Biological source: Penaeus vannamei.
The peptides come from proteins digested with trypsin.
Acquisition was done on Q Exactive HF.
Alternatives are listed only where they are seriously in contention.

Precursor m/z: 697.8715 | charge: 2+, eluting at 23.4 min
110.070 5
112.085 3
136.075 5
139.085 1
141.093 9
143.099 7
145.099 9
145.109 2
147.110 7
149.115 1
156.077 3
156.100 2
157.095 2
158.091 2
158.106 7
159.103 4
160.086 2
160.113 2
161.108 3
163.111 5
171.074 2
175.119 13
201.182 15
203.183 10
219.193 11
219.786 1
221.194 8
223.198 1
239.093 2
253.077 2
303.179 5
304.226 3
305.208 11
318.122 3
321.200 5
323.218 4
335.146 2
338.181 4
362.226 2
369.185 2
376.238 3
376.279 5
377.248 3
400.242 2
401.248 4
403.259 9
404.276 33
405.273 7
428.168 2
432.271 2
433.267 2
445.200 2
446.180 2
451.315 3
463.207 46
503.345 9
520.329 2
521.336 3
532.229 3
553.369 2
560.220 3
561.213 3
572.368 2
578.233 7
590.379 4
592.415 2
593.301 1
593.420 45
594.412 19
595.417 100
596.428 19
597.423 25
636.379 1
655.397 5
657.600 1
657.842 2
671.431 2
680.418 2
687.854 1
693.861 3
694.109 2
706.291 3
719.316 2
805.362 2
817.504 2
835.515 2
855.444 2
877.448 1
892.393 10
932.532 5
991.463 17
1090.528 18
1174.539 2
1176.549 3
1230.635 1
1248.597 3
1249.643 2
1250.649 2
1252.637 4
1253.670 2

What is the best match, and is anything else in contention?
(+304.21)-VVSVQN(+0.98)QC(+57.02)R
Match probability: 99%

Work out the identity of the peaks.
175.12 (y1 +R), 335.15 (y2 +C(+57.02)), 463.21 (y3 +Q), 578.23 (y4 +N(+0.98)), 706.29 (y5 +Q), 805.36 (y6 +V), 892.39 (y7 +S), 991.46 (y8 +V), 404.28 (b1 +(+304.21)-V), 503.35 (b2 +V), 590.38 (b3 +S), 817.50 (b5 +VQ), 932.53 (b6 +N(+0.98)), 158.09 (y1-17), 318.12 (y2-17), 446.18 (y3-17), 560.22 (y4-18), 561.21 (y4-17), 572.37 (b3-18), 671.43 (b4-18), 376.28 (a1), 112.09 (imm. R-17)

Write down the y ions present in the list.
y1, y2, y3, y4, y5, y6, y7 and y8.